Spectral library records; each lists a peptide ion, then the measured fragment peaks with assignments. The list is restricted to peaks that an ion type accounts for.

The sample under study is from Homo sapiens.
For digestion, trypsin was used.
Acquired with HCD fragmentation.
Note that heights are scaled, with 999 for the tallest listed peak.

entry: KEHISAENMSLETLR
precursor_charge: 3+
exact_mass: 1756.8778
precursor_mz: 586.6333
mz: [110.0721, 159.0769, 173.1295, 175.1199, 201.1245, 215.1394, 223.1566, 226.0826, 244.0936, 251.1509, 267.1096, 288.2039, 298.1652, 316.1934, 324.6774, 333.6848, 380.1945, 389.2521, 395.2050, 398.2052, 446.2188, 446.7137, 455.2270, 480.2952, 500.2852, 508.2917, 512.2325, 518.2962, 520.7487, 555.2583, 555.7546, 564.2631, 580.9620, 595.3222, 631.3804, 666.3615, 700.4022, 718.4124, 795.4010, 849.4532, 892.4214, 909.4466, 946.4716, 963.4974, 1040.4902, 1075.5084, 1109.5190, 1110.5018, 1127.5198]
intensity: [29, 30, 78, 108, 42, 25, 29, 26, 31, 47, 33, 36, 24, 28, 24, 29, 28, 247, 76, 87, 30, 93, 262, 27, 69, 104, 31, 559, 81, 61, 75, 44, 33, 40, 596, 65, 63, 999, 143, 170, 62, 298, 25, 105, 57, 25, 27, 38, 40]
assignment: ["immonium H", "internal-SA", "internal-IS-28", "y1", "internal-IS", "internal-TL", "internal-HI-28", "internal-EN-18", "internal-EN", "internal-HI", "internal-EH", "y2", "b5^2+", "y5^2+", "b6-18^2+", "b6^2+", "internal-EHI", "y3", "b3", "b7^2+", "b8-18^2+", "b8-17^2+", "b8^2+", "a4", "y4-18", "b4", "b9-17^2+", "y4", "b9^2+", "b10-18^2+", "b10-17^2+", "b10^2+", "precursor-17^3+", "b5", "y5", "b6", "y6-18", "y6", "b7", "y7", "b8-17", "b8", "y8-17", "y8", "b9", "y9-17", "b10-18", "b10-17", "b10"]
Conf.: firm, 99%

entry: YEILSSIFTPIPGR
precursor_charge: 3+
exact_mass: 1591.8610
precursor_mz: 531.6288
mz: [120.0816, 136.0764, 175.1196, 183.1501, 199.1812, 211.1451, 215.1400, 221.1291, 227.1761, 243.1345, 249.1248, 265.1194, 270.1696, 293.1144, 312.1660, 314.2095, 320.6932, 329.1945, 346.1756, 365.2206, 385.2215, 401.2400, 406.1993, 442.2783, 485.2784, 519.2838, 528.7962, 539.3325, 588.3050, 606.3172, 640.3821, 642.3811, 675.3373, 693.3495, 769.4390, 787.4496, 806.4338, 882.5183, 969.5519, 1056.5881]
intensity: [406, 202, 66, 119, 60, 55, 20, 52, 42, 19, 41, 190, 122, 245, 91, 15, 48, 449, 17, 16, 58, 18, 122, 68, 19, 44, 32, 999, 50, 18, 209, 27, 76, 31, 109, 126, 23, 17, 24, 51]
assignment: ["immonium F", "immonium Y", "y1", "internal-PI-28", "internal-IL-28", "internal-PI", "internal-EI-28", "internal-FT-28", "internal-IL", "internal-EI", "internal-FT", "a2", "y5^2+", "b2", "y3-17", "internal-ILS", "y6^2+", "y3", "internal-FTP", "internal-PIPG", "y7-18^2+", "internal-ILSS", "b3", "y4", "y9-18^2+", "b4", "y10-18^2+", "y5", "b5-18", "b5", "y6", "y12-17^2+", "b6-18", "b6", "y7-18", "y7", "b7", "y8-18", "y9-18", "y10-18"]
Conf.: firm, 99%

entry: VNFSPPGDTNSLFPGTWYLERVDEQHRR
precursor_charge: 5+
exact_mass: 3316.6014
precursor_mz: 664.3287
mz: [120.0807, 136.0755, 155.0810, 157.0970, 159.0911, 173.1281, 175.1186, 185.0918, 197.0920, 201.1233, 214.1181, 235.1062, 256.1278, 262.1190, 298.6721, 361.1863, 363.1932, 367.1608, 403.1949, 431.1920, 448.2180, 582.2501, 615.6429, 642.3216, 647.9932, 697.0158, 718.3538, 734.7098, 735.0443, 763.7234, 764.0546, 801.7389, 835.4176, 914.4459, 922.9626, 962.4849, 962.9833, 971.4874]
intensity: [474, 35, 43, 46, 41, 49, 159, 44, 66, 52, 289, 36, 35, 34, 43, 91, 184, 124, 51, 34, 82, 53, 81, 104, 999, 339, 133, 53, 92, 62, 119, 40, 41, 41, 55, 46, 71, 166]
assignment: ["immonium F", "immonium Y", "internal-PG", "internal-SP-28", "immonium W", "internal-SL-28", "y1", "internal-SP", "b2-17", "internal-SL", "b2", "internal-FS", "internal-PGT", "internal-NF", "y4^2+", "b3", "y5^2+", "internal-PPGD", "internal-FPGT", "b4-17", "b4", "internal-PPGDTN", "y14^3+", "b6", "y15^3+", "y16^3+", "internal-PGTWYL", "y17^3+", "y17^3+ isotope", "y18^3+", "y18^3+ isotope", "y19^3+", "y20^3+", "y14-17^2+", "y14^2+", "y15-18^2+", "y15-18^2+ isotope", "y15^2+"]
Conf.: firm, 99%